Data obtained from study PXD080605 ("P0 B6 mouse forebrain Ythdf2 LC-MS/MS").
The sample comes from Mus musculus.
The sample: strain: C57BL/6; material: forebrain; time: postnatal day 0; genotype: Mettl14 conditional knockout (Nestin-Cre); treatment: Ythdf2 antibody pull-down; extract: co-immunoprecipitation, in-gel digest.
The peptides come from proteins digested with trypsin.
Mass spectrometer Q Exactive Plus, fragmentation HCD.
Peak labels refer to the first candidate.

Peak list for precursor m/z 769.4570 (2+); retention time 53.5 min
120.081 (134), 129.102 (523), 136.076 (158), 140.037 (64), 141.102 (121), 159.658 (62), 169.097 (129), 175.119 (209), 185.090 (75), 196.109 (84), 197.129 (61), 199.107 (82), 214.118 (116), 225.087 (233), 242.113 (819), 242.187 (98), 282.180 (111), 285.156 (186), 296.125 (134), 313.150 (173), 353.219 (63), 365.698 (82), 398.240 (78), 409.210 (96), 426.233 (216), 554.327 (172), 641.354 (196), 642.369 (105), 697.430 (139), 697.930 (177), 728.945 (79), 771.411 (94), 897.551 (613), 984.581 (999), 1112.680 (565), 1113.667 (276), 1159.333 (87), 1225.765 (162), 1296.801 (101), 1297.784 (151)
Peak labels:
175.119	y1+ +R
897.551	y8+
984.581	y9+ +S
1112.680	y10+ +K
1225.765	y11+ +L
1296.801	y12+ +A
697.430	y13++ +P
242.113	b2+ +(cam)-SP
313.150	b3+ +A
426.233	b4+ +L
554.327	b5+ +K
641.354	b6+ +S
214.118	a2+
285.156	a3+
398.240	a4+
141.102	int(PA-CO)
169.097	int(PA)
185.090	int(SP)
242.187	int(LK)
282.180	int(PAL)
697.930	y13++ isotope
Matches:
- (cam)-SPALKSPLQSVVVR, moderate, 70%